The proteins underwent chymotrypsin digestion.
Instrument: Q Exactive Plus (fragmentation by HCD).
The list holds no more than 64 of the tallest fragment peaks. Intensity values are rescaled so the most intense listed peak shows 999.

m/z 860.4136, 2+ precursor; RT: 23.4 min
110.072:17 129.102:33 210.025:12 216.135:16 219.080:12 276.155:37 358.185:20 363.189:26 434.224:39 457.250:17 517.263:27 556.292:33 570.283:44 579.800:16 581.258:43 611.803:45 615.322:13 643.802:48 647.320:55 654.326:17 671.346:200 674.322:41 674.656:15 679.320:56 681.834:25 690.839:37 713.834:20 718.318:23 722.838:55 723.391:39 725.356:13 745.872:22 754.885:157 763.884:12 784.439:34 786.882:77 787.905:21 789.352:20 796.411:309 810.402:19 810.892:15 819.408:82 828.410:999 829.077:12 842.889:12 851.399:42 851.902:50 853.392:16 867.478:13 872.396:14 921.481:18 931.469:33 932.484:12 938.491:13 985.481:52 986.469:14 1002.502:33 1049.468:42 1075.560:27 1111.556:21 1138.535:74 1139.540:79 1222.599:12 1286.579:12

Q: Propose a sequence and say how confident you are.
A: SNRVVDLM[Oxidation]AHM[Oxidation]ASKE 99%

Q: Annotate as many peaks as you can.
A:
- 110.072: imm H
- 276.155: y2
- 358.185: b3
- 363.189: y3
- 434.224: y4
- 457.250: b4
- 517.263: y5-CH4SO
- 570.283: b10++
- 581.258: y5
- 643.802: b11++
- 654.326: b6-NH3
- 671.346: b6
- 679.320: b12++
- 713.834: b13-H2O++
- 718.318: y6
- 722.838: b13++
- 725.356: y7-CH4SO
- 784.439: b7
- 786.882: b14++
- 789.352: y7
- 828.410: precursor-CH4SO++
- 851.399: precursor-H2O++
- 851.902: precursor-NH3++
- 872.396: y8-CH4SO
- 931.469: b8
- 985.481: b9-NH3
- 1002.502: b9
- 1049.468: y9
- 1075.560: b10-CH4SO
- 1222.599: b11-CH4SO
- 1286.579: b11